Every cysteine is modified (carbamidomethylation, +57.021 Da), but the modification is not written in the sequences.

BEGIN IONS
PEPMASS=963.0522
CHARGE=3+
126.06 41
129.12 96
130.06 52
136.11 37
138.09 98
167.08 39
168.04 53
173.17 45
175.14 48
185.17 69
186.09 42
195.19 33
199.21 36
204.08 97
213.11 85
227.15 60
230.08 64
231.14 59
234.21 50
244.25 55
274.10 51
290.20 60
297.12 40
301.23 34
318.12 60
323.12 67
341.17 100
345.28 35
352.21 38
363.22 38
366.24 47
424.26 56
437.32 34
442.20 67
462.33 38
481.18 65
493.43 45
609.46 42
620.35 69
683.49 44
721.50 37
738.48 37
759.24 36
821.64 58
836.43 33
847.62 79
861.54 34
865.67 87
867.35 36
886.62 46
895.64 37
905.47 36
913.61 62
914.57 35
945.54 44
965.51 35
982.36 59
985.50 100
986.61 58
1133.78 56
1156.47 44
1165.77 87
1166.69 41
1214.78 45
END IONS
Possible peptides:
1. ETQT[+79.9663]PLATHQSEEDEEDEEM[+15.9949]VESK | weak
2. ETQTPLAT[+79.9663]HQSEEDEEDEEM[+15.9949]VESK | very weak
3. ETQTPLATHQS[+79.9663]EEDEEDEEM[+15.9949]VESK | very weak
4. ET[+79.9663]QTPLATHQSEEDEEDEEM[+15.9949]VESK | very weak
The peaks do not settle the modification site.
Interpreted peaks (top candidate): 234.21 y_2 +SK | 363.22 y_3 +E | 462.33 y_4 +V | 609.46 y_5 +M[+15.9949] | 738.48 y_6 +E | 867.35 y_7 +E | 982.36 y_8 +D | 886.62 y_22+++ | 129.12 y_1-H2O | 442.20 b_4-H3PO4

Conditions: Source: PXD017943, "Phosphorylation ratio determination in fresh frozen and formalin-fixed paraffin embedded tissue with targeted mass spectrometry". Origin (species): Homo sapiens. Experimental condition: material: fresh frozen brain tissue; clinical group: normal brain. Mass spectrometer used: Orbitrap Fusion Lumos. The fragment scans are low resolution (about ±0.5 m/z).